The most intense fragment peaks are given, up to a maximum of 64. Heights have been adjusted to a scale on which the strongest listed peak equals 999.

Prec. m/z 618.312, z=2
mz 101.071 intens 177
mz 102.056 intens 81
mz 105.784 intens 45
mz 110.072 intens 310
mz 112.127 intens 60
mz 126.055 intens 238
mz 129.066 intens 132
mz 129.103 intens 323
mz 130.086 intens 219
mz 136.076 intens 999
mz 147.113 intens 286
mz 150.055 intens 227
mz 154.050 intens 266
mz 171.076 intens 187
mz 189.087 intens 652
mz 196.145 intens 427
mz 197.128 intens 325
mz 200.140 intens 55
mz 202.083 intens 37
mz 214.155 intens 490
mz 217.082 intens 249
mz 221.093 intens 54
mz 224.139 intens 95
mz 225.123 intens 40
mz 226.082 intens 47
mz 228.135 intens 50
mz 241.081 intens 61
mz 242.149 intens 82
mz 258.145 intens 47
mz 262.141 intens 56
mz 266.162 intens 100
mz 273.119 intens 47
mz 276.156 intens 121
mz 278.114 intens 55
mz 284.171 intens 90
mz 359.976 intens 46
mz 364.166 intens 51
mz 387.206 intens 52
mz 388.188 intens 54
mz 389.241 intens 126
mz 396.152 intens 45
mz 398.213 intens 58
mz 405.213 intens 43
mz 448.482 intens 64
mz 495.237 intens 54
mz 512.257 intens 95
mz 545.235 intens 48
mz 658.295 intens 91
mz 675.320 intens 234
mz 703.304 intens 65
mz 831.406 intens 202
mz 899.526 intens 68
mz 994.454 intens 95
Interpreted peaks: 136.076 is imm(Y), 214.155 is a2, 129.103 is y1-H2O, 110.072 is imm(H), 147.113 is y1, 675.320 is y5, 130.086 is y1-NH3, 831.406 is y7, 101.071 is a1, 266.162 is y2-H2O, 224.139 is b2-H2O, 512.257 is y4, 658.295 is y5-NH3, 284.171 is y2, 242.149 is b2, 398.213 is y3, 278.114 is int YN, 221.093 is int YG, 388.188 is b3-NH3, 387.206 is b3-H2O, 405.213 is b3, 225.123 is b2-NH3
Assignment: QLYGVYNNHK
Probability: 0.99
Also possible: n/a
Mods: none | Chemical formula: C56H82N16O16 | Monoisotopic mass: 1234.6095 Da | Matched intensity: 50% | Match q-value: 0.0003 | Source protein: Oligopeptidase F (pepF, S5ZZB5) | Protein positions: 228-237 | Neutral mass: 1234.609 Da | Order not fixed by the main ion series: Q1-L2, G4-V5

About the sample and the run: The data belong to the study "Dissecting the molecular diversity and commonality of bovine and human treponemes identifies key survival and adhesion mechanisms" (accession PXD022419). Sample conditions: organism: Treponema pedis; material: cell pellet. The proteins had been digested by trypsin. Instrument: Q Exactive.